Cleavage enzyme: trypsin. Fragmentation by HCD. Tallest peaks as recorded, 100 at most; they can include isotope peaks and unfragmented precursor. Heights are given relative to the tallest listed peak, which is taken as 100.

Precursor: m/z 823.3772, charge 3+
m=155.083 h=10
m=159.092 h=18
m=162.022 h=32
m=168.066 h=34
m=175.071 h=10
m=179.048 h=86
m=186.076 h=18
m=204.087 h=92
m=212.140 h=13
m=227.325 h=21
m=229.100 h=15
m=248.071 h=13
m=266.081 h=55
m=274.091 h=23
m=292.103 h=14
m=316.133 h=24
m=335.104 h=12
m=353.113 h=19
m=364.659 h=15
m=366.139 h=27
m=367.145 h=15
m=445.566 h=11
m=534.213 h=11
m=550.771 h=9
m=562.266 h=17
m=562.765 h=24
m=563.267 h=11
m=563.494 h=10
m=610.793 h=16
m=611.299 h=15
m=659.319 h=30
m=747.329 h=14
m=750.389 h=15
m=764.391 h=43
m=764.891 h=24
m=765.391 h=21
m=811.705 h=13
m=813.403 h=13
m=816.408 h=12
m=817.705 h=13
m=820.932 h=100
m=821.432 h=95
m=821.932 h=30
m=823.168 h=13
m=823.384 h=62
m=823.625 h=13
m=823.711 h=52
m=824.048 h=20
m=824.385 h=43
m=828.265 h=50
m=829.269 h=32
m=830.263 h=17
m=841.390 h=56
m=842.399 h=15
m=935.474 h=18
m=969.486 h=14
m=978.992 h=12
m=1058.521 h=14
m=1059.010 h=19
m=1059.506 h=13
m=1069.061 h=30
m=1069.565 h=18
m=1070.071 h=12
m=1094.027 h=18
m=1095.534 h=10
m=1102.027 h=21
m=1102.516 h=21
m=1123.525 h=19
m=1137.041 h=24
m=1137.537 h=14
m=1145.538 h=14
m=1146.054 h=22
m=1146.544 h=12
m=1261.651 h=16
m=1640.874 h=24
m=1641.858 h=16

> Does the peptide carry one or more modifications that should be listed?
Yes. To be listed: carbamidomethylation on C20 and carbamidomethylation on C23.

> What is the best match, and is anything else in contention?
DHSHGPPLPQGPPPLLPMSC(cam)SSC(cam)
Match confidence: firm

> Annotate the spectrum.
179.048: y1 | 266.081: y2 | 353.113: y3 | 828.265: y7 | 534.213: b5 | 316.133: b6++ | 364.659: b7++ | 841.390: b8 | 1123.525: b11 | 562.266: b11++ | 610.793: b12++ | 659.319: b13++ | 764.391: b15++ | 1640.874: b16 | 820.932: b16++ | 1058.521: b20++ | 1102.027: b21++ | 1145.538: b22++ | 248.071: y2-H2O | 335.104: y3-H2O | 969.486: b19-H2O++ | 1137.041: b22-NH3++ | 813.403: a8 | 1095.534: a11 | 817.705: precursor-NH3+++ | 155.083: internal GP | 175.071: internal SS | 229.100: internal PM | 611.299: b12++ 13C | 764.891: b15++ 13C | 765.391: b15++ 13C2 | 821.432: b16++ 13C | 821.932: b16++ 13C2 | 829.269: y7 13C | 842.399: b8 13C | 1137.537: b22-NH3++ 13C

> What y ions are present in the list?
y1, y2, y3 and y7.

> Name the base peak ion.
m/z 820.932 represents b16++, namely the first 16 residues (DHSHGPPLPQGPPPLL), charge 2+.

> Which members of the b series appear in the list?
b5, b6, b7, b8, b11, b12, b13, b15, b16, b20, b21 and b22.